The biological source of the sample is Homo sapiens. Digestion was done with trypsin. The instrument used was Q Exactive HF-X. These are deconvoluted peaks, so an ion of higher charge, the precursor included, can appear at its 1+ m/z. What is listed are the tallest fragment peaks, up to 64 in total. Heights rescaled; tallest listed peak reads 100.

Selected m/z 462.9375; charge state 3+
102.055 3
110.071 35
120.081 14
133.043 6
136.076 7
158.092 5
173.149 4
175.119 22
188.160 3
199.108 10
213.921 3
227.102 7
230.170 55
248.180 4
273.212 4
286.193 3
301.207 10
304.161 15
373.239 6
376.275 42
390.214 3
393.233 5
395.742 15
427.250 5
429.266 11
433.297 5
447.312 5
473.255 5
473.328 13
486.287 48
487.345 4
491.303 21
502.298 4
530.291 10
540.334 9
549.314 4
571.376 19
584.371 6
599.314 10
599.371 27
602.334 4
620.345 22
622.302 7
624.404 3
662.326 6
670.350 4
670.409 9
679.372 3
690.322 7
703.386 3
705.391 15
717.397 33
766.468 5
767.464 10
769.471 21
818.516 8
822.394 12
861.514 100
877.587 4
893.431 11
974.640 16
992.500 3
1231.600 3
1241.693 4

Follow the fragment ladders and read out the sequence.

Precursor m/z 462.9375, charge 3+, neutral mass 1385.791 Da.

y-ion series, C-terminus onward, starting at 19.018 (water plus a proton):
y1 376.275: +357.257 = K(+229.16)
y2 491.303: +115.028 = D
y3 620.345: +129.042 = E
y4 717.397: +97.052 = P
End of the y ladder to MH+: 669.40 = a stretch of undetermined residues

b ladder as read from the N-terminus, with a proton (1.007) as the base:
b1 301.207: +300.200 = A with the terminal +229.16
b2 429.266: +128.059 = Q
b3 486.287: +57.021 = G
b4 599.371: +113.084 = L/I
b5 670.409: +71.038 = A
b6 767.464: +97.055 = P
From the last b ion up to MH+ less water: 601.32 = a stretch of undetermined residues

Matched peptide: (tmt)-AQGIAPEDK(tmt). Calculated mass: 1385.792 Da. The masses do not tell L from I, so that choice is not read from the ladders.

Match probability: 0.99
Peak identities: 230.170 cleaved tag; 486.287 b3; 376.275 y1; 717.397 y4; 599.371 b4; 620.345 y3; 491.303 y2; 571.376 a4; 429.266 b2; 767.464 b6; 301.207 b1; 670.409 b5; 602.334 y3-H2O; 273.212 a1; 102.055 Imm-E